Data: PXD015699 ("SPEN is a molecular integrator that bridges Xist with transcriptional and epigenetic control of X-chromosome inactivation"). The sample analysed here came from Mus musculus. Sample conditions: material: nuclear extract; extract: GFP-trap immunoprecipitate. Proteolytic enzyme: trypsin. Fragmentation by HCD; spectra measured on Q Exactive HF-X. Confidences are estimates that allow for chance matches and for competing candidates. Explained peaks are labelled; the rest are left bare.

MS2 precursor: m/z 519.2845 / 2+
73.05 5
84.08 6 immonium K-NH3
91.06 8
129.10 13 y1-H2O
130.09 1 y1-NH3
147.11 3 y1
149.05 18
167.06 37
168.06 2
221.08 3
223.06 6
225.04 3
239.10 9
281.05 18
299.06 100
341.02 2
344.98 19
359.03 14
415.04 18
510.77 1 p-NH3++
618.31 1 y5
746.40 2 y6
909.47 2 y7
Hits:
- KYKDIQDK: probable, 90%
Cleavages seen: 4 of 7 | Protein: Structural maintenance of chromosomes protein 6 (Smc6, Q924W5) | Location: 330-337 | Precursor neutral mass: 1036.554 Da | Order not shown by the fragments: D4-D7